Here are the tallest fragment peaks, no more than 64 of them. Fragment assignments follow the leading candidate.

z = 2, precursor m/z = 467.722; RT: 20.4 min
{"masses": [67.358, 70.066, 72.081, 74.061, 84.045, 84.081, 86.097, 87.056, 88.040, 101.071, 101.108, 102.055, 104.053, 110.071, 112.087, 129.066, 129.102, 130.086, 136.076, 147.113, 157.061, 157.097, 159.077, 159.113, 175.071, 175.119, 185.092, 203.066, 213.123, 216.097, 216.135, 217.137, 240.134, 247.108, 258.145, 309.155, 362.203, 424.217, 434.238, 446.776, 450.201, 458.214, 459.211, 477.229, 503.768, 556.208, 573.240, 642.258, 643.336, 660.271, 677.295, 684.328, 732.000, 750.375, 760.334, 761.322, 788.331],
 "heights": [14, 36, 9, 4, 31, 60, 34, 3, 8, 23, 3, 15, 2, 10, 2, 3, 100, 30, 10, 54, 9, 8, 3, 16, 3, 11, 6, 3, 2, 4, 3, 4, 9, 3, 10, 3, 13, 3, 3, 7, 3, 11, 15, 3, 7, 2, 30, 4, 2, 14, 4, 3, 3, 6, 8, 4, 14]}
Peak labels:
m/z 147.113: y1
m/z 362.203: y3
m/z 477.229: y4
m/z 458.214: b3
m/z 573.240: b4
m/z 660.271: b5
m/z 788.331: b6
m/z 129.102: y1-H2O
m/z 130.086: y1-NH3
m/z 258.145: y2-NH3
m/z 556.208: b4-NH3
m/z 642.258: b5-H2O
m/z 760.334: a6
m/z 459.211: precursor-NH3 2+
m/z 84.045: imm Q-NH3
m/z 84.081: imm K-NH3
m/z 88.040: imm D
m/z 101.071: imm Q
m/z 101.108: imm K
m/z 112.087: imm R-NH3
Leading candidate: RWDDSQK - very likely, 95%
Formula: C39H59N13O14
Theoretical neutral mass: 933.4304 Da
Intensity explained: 62%
Cleavages seen: 4 of 6
Source protein: Hsp90 co-chaperone Cdc37 (CDC37, Q16543)
Protein's organism: Homo sapiens

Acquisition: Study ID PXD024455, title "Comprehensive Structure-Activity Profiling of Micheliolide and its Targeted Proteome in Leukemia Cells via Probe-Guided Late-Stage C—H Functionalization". The biological material was derived from Homo sapiens. Sample conditions: strain: M9-ENL1; material: cell lysate; extract: neutravidin pull-down with biotinylated micheliolide probe. Enzymatic digestion was performed using trypsin. The peptide ions were fragmented by HCD; the mass spectrometer was Q Exactive Plus.